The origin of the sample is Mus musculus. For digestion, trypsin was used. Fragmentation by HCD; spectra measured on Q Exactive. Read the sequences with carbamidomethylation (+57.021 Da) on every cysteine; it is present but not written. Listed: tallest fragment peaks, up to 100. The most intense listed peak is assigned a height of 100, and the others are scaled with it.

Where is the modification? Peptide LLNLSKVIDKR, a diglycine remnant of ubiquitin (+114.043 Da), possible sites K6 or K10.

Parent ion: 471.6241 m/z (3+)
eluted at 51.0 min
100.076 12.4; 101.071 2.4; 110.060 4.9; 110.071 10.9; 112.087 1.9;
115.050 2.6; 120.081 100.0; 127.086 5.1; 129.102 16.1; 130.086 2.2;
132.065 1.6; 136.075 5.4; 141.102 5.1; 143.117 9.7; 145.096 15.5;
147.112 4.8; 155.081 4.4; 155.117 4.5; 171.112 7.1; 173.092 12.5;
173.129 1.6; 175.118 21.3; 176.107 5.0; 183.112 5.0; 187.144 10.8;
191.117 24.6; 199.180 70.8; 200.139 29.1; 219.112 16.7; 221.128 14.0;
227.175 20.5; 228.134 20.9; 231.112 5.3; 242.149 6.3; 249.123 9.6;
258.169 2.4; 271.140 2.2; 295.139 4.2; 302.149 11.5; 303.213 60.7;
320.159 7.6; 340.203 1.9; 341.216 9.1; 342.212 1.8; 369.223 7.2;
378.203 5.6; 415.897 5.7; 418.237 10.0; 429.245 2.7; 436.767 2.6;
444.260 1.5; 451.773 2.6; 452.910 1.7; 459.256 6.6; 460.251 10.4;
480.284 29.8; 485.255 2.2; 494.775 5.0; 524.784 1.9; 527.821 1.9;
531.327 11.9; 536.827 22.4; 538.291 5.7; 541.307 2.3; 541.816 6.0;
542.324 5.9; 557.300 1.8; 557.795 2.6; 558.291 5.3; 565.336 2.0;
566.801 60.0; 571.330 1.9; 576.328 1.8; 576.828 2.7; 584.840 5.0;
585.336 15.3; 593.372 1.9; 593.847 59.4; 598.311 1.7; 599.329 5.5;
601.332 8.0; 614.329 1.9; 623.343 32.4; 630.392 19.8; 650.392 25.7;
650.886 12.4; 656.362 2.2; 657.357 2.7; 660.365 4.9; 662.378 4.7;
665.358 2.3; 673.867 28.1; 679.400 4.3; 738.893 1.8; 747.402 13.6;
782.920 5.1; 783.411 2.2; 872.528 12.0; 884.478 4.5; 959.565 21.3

Judged by y2 at 303.213, y4 at 531.327 and y5 at 630.392, the fit is to K6 and not to K10. K6 carries the modification: LLNLSK(gg)VIDKR.

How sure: confident, 99%
Peak assignments: y1 at 175.118, y2 at 303.213, y3 at 418.237, y4 at 531.327, y5 at 630.392, y6 at 872.528, y6++ at 436.767, y7 at 959.565, y7++ at 480.284, y8++ at 536.827, y9++ at 593.847, y10++ at 650.392, b2 at 227.175, b3 at 341.216, y8-H2O++ at 527.821, y9-H2O++ at 584.840, y9-NH3++ at 585.336, a2 at 199.180, internal SK(gg)V at 429.245, internal LSK(gg)V at 542.324, internal NLSK(gg) at 557.300, immonium R-NH3 at 112.087